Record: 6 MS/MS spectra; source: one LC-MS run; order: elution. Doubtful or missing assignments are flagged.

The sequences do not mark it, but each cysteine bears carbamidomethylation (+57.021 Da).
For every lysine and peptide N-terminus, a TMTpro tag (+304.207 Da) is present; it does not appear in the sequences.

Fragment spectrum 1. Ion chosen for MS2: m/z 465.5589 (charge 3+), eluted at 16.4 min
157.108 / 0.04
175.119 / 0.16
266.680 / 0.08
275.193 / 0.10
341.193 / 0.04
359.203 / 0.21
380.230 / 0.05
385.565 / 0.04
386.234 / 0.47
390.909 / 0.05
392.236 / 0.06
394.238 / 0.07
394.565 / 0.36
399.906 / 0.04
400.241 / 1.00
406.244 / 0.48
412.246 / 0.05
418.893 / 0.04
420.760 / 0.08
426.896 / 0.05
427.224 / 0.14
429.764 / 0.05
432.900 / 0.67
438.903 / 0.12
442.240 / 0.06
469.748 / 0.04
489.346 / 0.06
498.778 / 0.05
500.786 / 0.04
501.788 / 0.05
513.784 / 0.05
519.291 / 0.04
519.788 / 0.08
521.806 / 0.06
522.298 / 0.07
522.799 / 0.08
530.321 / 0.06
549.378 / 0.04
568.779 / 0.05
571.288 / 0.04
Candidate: ARS(ph)RT(ph)PSR
ID confidence: 0.95
Close rivals: -
Backbone bonds with an ion: 3 of 7
Identified fragments: y1-H2O (157.108) | y1 (175.119) | b2^2+ (266.680) | y3-H2O (341.193) | y3 (359.203) | parent-H3PO4^3+ (432.900) | y4-H3PO4 (442.240) | b5-H3PO4^2+ (469.748)

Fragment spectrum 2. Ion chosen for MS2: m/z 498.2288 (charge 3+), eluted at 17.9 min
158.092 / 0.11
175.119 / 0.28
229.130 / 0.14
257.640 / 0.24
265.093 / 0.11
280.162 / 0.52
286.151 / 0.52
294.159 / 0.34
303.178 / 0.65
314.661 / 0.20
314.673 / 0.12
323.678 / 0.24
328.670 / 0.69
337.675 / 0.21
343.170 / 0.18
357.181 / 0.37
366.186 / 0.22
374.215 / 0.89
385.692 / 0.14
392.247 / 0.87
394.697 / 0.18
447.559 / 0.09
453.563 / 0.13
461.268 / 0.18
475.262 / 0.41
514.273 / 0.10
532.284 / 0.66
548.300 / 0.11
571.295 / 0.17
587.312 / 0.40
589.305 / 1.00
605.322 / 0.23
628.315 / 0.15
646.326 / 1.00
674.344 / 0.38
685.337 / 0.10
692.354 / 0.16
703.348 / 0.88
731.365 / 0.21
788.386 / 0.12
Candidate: SSS(ph)GSGGGGTAGAR
ID confidence: 0.35
Close rivals: SS(ph)SGSGGGGTAGAR, 0.35; SSSGS(ph)GGGGTAGAR, 0.20; S(ph)SSGSGGGGTAGAR, 0.05
Identified fragments (top candidate): y1-NH3 (158.092) | y1 (175.119) | y2-NH3 (229.130) | y6-H2O^2+ (257.640) | y3-NH3 (286.151) | y3 (303.178) | y8-H2O^2+ (314.661) | y9-H2O^2+ (343.170) | y4 (374.215) | b1 (392.247) | b2-H2O (461.268) | y5 (475.262) | y6-H2O (514.273) | y6 (532.284) | b3-H3PO4 (548.300) | y7-H2O (571.295) | y7 (589.305) | b4-H3PO4 (605.322) | y8-H2O (628.315) | y8 (646.326) | y9-H2O (685.337) | b5-H3PO4 (692.354) | y9 (703.348)

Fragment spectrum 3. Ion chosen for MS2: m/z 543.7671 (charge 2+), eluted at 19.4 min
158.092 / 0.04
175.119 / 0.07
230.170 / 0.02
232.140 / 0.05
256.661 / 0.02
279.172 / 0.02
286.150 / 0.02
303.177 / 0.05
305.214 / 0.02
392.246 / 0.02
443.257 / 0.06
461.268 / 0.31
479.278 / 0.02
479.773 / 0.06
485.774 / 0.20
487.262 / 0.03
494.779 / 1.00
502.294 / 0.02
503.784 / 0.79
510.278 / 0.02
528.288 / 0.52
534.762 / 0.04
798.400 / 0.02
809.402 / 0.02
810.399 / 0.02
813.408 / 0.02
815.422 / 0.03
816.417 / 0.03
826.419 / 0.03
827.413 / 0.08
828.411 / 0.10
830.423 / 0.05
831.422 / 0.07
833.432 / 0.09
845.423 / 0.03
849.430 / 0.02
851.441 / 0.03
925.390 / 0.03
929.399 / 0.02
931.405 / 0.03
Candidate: SS(ph)PQAGR
ID confidence: 0.99
Close rivals: -
Backbone bonds with an ion: 5 of 6
Identified fragments: y1-NH3 (158.092) | y1 (175.119) | y2 (232.140) | y3-NH3 (286.150) | y3 (303.177) | whole tag (305.214) | b1 (392.246) | b2-H3PO4 (461.268) | parent-H3PO4^2+ (494.779) | y5 (528.288) | parent-H2O^2+ (534.762)

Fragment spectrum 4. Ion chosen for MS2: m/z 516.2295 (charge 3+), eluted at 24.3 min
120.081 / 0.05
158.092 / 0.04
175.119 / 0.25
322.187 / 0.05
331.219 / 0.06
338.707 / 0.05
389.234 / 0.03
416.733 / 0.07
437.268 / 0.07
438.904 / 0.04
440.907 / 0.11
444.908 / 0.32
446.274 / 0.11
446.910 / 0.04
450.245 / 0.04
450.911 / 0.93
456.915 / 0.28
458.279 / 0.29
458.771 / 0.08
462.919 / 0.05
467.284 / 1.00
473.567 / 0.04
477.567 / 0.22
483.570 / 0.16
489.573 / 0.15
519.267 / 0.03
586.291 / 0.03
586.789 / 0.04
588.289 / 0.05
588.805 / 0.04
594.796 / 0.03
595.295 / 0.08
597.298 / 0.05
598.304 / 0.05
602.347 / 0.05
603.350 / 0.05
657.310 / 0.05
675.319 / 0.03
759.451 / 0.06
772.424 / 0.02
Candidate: RSQSS(ph)S(ph)QFR
ID confidence: 0.60
Close rivals: RSQS(ph)SS(ph)QFR, 0.25
Identified fragments (top candidate): immonium F (120.081) | y1-NH3 (158.092) | y1 (175.119) | y2 (322.187) | b3^2+ (338.707) | b5-H3PO4^2+ (416.733) | y3 (450.245) | parent-H3PO4^3+ (483.570) | y4-H3PO4 (519.267)

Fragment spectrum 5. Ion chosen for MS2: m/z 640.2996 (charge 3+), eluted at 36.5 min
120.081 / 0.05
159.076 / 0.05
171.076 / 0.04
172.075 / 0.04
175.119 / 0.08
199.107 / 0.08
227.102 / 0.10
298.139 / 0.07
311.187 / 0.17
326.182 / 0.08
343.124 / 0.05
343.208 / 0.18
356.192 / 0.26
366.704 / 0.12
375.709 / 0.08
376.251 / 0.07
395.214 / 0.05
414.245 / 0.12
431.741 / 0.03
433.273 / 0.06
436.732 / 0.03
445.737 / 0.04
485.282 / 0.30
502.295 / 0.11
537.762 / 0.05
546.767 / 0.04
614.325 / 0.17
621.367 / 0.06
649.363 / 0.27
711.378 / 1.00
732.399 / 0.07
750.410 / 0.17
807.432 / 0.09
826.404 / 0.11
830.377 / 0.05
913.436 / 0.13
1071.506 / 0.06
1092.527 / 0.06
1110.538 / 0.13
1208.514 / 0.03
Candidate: AGS(ph)FTGTSDPEAAPAR
ID confidence: 0.99
Close rivals: -
Backbone bonds with an ion: 11 of 15
Identified fragments: immonium F (120.081) | TG internal (159.076) | y1 (175.119) | PE-CO internal (199.107) | PE internal (227.102) | PEA internal (298.139) | y3-NH3 (326.182) | y3 (343.208) | y7^2+ (356.192) | b1 (376.251) | y4 (414.245) | b2 (433.273) | y5 (485.282) | b3-H3PO4 (502.295) | y6 (614.325) | b4-H3PO4 (649.363) | y7 (711.378) | b5-H3PO4 (750.410) | b6-H3PO4 (807.432) | y8 (826.404) | b5-H2O (830.377) | y9 (913.436) | y11 (1071.506) | b9-H3PO4 (1110.538) | b9 (1208.514)

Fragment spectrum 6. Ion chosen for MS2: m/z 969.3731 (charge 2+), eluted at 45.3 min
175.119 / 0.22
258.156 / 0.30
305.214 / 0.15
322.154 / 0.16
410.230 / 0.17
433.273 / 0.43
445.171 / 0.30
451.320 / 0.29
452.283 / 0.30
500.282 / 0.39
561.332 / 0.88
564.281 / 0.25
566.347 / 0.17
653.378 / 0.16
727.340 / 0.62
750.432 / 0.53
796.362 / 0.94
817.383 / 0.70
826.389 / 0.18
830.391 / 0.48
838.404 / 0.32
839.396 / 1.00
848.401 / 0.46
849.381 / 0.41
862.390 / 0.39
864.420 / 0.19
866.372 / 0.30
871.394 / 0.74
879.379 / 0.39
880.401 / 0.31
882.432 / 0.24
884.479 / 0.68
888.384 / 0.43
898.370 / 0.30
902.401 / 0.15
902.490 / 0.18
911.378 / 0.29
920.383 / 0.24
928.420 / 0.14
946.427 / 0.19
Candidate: FCDS(ph)PTS(ph)DLEM(ox)R
ID confidence: 0.70
Close rivals: FCDS(ph)PT(ph)SDLEM(ox)R, 0.30
Identified fragments (top candidate): y1 (175.119) | y2-CH4SO (258.156) | whole tag (305.214) | y2 (322.154) | b1 (452.283) | y4-CH4SO (500.282) | y4 (564.281) | b3 (727.340) | b4-H3PO4 (796.362) | y7-H3PO4 (849.381) | parent-H3PO4^2+ (920.383) | y8-H3PO4 (946.427)

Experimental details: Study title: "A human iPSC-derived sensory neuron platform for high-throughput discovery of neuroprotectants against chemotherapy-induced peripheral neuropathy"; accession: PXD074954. The analysed material came from Homo sapiens. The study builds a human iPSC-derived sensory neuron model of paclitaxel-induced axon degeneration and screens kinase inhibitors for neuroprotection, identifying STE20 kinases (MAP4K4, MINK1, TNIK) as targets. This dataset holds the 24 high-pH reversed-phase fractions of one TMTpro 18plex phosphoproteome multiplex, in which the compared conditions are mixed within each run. Experimental condition: run type: fraction series; extract: Fe-NTA phosphopeptide enrichment; fraction: 19. Proteins were subjected to digestion with trypsin. Instrument: Orbitrap Ascend (fragmentation by HCD).